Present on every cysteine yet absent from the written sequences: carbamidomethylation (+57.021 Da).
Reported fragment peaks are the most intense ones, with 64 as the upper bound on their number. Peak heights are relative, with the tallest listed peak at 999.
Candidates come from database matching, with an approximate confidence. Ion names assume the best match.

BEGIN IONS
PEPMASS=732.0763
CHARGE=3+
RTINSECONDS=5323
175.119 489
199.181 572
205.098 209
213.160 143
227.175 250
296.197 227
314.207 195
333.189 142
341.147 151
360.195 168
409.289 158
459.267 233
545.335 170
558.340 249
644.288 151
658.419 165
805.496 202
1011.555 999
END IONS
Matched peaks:
175.119	y1 +R
360.195	y3 +AN
459.267	y4 +V
558.340	y5 +V
1011.555	y9
227.175	b2 +LI
314.207	b3 +S
296.197	b3-H2O
199.181	a2
213.160	internal LV
341.147	internal PEN
Sequences that fit: {"LISLPASTTEGLPENLVVANR": "90%"}
PTMs: none
Molecular formula: C96H164N26O32
Matched intensity: 75%
Bond coverage: 7 of 20
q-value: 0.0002
Stretches of unproven order: L4-L12, P13-L16, A19-N20

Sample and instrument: The specimen is from Microbacterium sp. Experimental condition: strain: HG3. Protease for the digest: trypsin. The mass spectrometer used for acquisition was Q Exactive HF.